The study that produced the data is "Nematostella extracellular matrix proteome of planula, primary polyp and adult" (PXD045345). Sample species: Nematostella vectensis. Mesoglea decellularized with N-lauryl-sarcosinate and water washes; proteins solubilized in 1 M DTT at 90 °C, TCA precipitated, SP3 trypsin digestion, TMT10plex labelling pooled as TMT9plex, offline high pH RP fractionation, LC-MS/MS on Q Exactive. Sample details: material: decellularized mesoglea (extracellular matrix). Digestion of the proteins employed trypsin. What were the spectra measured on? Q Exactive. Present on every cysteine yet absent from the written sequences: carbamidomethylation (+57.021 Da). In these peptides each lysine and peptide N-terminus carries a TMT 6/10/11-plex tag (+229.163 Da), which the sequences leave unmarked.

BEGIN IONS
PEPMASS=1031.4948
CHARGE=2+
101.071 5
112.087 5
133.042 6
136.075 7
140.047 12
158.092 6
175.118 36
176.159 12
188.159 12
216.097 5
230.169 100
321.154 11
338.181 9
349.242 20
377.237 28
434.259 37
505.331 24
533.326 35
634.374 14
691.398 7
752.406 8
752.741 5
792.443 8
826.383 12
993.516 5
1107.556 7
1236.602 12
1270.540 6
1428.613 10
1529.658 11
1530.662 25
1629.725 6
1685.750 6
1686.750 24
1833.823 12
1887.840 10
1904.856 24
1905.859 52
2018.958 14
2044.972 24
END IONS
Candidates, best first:
1) FGVTGTSNNECSQIYR, secure
Modifications: only the fixed ones
Elemental formula: C84[13C]4H137N24[15N]O30S
Calculated monoisotopic mass: 2060.9788 Da
Explained intensity: 64%
Cleavages seen: 11 of 15
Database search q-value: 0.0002
Protein: Peptidase M14 domain-containing protein (NEMVEDRAFT_v1g199717, A7RNH8)
Location: 217-232
Measured neutral mass: 2060.975 Da
Order not shown by the fragments: S7-N8, C11-I14
Marked peaks: 230.169 is cleaved tag, 434.259 is b2, 175.118 is y1, 533.326 is b3, 377.237 is b1, 505.331 is a3, 349.242 is a1, 634.374 is b4, 1236.602 is b10, 826.383 is y6, 321.154 is y2-NH3, 1529.658 is y13, 1428.613 is y12, 338.181 is y2, 792.443 is b6, 691.398 is b5, 136.075 is imm(Y), 1107.556 is b9, 158.092 is y1-NH3, 1685.750 is y15, 1270.540 is y10, 133.042 is imm(C(cam)), 216.097 is int. SQ, 993.516 is b8, 101.071 is imm(Q), 112.087 is imm(R-NH3)